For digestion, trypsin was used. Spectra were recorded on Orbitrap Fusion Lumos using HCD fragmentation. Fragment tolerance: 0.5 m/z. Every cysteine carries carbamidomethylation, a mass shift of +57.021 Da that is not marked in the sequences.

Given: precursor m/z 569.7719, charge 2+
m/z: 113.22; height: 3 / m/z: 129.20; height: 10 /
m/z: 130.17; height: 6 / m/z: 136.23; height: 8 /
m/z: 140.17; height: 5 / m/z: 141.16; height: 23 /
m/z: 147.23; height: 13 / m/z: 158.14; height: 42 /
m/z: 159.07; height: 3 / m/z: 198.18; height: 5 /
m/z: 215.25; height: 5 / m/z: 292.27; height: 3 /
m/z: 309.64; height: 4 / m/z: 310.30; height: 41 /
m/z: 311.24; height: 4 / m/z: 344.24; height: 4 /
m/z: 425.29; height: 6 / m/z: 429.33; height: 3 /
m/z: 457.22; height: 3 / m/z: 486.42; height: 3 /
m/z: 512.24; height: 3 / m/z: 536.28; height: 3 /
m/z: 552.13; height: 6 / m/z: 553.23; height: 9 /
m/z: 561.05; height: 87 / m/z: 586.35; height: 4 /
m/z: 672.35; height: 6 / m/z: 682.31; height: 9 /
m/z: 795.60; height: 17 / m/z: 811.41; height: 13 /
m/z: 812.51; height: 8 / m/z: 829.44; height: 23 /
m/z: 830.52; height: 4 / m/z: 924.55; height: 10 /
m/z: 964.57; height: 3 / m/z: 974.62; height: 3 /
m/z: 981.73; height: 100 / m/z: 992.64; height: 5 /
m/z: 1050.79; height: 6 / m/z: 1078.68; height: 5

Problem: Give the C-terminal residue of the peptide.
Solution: K (lysine).

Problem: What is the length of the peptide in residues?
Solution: Peptide length = 9 residues.

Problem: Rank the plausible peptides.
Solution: VDEQNKDYK
Probability: 0.99

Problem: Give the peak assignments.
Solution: precursor-H2O^2+ (561.05), y2 (310.30), b7 (829.44), y6 (795.60), y1 (147.23), b7-H2O (811.41), y7 (924.55), y1-H2O (129.20), y4 (553.23), imm. Y (136.23), b7-H2O isotope (812.51), y3 (425.29), b2-NH3 (198.18), b8 (992.64), b2 (215.25), b7 isotope (830.52), b3 (344.24), b5 (586.35), y2-H2O (292.27), b8-H2O (974.62), a8 (964.57), y4-NH3 (536.28)

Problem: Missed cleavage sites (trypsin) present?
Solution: It contains 1, located after K6.

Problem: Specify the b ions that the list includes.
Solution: b2, b3, b5, b7 and b8.